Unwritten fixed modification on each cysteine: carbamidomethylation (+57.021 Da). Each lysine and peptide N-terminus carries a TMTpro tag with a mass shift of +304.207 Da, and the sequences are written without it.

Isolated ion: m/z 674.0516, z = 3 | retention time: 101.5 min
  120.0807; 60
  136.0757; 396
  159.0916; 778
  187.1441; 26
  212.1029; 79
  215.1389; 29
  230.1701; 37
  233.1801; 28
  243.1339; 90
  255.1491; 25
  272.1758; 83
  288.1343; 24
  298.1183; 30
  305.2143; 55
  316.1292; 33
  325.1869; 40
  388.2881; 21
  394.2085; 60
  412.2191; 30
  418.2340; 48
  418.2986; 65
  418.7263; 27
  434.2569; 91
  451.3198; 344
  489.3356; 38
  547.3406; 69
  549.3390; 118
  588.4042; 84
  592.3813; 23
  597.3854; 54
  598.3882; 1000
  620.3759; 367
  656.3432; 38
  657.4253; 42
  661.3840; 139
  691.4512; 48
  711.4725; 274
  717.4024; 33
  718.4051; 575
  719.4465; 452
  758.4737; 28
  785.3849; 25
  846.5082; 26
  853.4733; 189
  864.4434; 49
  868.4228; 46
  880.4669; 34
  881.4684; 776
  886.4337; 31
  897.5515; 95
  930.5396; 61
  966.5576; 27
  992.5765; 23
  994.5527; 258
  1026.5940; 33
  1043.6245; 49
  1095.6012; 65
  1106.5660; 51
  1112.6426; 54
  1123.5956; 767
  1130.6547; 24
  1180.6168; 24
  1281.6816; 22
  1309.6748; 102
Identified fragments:
451.3198  y1+ +K
598.3882  y2+ +F
711.4725  y3+ +I
897.5515  y4+ +W
1026.5940  y5+ +E
434.2569  b1+ +E
547.3406  b2+ +L
661.3840  b3+ +N
718.4051  b4+ +G
881.4684  b5+ +Y
994.5527  b6+ +L
1123.5956  b7+ +E
1309.6748  b8+ +W
864.4434  b5-NH3+
1106.5660  b7-NH3+
853.4733  a5+
966.5576  a6+
1095.6012  a7+
1281.6816  a8+
215.1389  int. LE-CO
243.1339  int. LE
288.1343  int. EW-CO
298.1183  int. EW-H2O
316.1292  int. EW
120.0807  Imm-F
136.0757  Imm-Y
159.0916  Imm-W
305.2143  whole tag
Top hit: ELNGYLEWIFK
Confidence: very strong, 99%
Competing matches: none found
Mods: only the fixed ones
Theoretical neutral mass: 2019.1326 Da
Precursor mass error: +0.2 ppm
Explained intensity: 74%
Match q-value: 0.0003
Observed mass: 2019.133 Da
Order not fixed by the main ion series: none

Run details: organism=Rattus norvegicus. Sample details: material: hippocampus; time: aged (70 weeks old at start); tmt mix: ethanol gavage and water gavage rats; fraction: 15. For digestion, trypsin was used. Instrument = Q Exactive HF.